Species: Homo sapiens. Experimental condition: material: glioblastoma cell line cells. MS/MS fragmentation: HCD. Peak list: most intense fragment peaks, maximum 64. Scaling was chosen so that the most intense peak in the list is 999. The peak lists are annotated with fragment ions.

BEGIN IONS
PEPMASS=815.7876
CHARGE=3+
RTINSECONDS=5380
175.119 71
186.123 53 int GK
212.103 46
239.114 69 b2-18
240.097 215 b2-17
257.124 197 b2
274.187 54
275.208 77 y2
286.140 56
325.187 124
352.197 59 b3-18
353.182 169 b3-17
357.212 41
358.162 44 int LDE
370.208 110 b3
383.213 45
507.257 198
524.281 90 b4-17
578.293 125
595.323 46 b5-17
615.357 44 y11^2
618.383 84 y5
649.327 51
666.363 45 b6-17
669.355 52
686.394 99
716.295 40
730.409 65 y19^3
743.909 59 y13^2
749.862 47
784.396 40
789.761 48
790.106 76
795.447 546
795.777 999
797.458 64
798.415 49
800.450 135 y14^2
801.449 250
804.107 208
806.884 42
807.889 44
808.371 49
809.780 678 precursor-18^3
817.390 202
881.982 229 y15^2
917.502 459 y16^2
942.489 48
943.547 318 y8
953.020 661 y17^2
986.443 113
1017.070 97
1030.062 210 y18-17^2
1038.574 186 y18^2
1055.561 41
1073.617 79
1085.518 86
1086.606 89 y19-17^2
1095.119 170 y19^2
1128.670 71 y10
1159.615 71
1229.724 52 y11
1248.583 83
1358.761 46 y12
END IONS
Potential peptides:
1) QQIK[+43.0058]AAYLQETGKPLDETLKK [firm]
Modified residues: carbamylation on K4; Calculated mass: 2444.3275 Da; Error: +5.5 ppm; From protein: Annexin A1 (ANXA1, P04083); Observed mass: 2444.341 Da; Residues whose order the peaks leave open: G12-K13, P14-D16, E17-L19